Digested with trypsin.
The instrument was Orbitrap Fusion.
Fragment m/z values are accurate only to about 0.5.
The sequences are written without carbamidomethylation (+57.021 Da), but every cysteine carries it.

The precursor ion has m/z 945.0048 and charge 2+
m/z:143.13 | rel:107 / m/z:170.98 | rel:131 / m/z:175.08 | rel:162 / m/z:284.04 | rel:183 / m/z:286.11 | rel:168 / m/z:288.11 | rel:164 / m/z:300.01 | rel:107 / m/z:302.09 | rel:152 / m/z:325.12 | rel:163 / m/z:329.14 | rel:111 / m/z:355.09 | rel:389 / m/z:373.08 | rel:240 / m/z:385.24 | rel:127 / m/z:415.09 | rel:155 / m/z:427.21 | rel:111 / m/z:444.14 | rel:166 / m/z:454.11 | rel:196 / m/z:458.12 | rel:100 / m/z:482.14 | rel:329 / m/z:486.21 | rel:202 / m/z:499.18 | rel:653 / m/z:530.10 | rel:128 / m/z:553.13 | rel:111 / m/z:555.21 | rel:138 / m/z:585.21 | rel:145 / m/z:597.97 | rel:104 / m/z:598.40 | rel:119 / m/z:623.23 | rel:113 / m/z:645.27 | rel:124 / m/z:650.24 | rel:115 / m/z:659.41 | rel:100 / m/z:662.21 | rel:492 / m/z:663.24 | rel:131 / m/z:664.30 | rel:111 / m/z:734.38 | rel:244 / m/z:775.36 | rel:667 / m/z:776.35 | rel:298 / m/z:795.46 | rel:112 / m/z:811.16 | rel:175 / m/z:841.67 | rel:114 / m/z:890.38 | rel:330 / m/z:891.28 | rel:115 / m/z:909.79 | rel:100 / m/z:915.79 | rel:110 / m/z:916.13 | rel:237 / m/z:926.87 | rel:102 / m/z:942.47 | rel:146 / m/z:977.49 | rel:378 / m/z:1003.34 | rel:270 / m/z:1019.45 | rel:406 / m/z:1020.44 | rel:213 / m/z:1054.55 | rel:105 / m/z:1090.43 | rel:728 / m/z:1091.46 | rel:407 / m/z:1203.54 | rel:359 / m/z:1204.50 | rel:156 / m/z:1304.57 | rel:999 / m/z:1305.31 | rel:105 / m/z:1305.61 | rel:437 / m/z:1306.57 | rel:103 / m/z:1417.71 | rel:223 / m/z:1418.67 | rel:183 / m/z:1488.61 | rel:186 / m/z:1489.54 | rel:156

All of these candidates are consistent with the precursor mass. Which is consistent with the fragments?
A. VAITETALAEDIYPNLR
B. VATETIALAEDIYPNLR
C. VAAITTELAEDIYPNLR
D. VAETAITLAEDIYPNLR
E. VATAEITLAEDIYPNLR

Chosen: D (VAETAITLAEDIYPNLR). Matching b and y ions: 12 for A, 11 for B, 11 for C, 16 for D and 13 for E.

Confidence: very strong
Peaks accounted for:
y11 1304.57
y9 1090.43
y6 775.36
y4 499.18
y5 662.21
y9 M+1 1091.46
y8 1019.45
y10 1203.54
y7 890.38
y4-NH3 482.14
y6 M+1 776.35
a4 373.08
y12 1417.71
y8 M+1 1020.44
b5-H2O 454.11
y13 1488.61
y12 M+1 1418.67
a5 444.14
y2 288.11
y1 175.08
y10 M+1 1204.50
y13 M+1 1489.54
b6 585.21
y5 M+1 663.24
b2 170.98
y5-NH3 645.27
y7 M+1 891.28
y14++ 795.46
b3 300.01
a2 143.13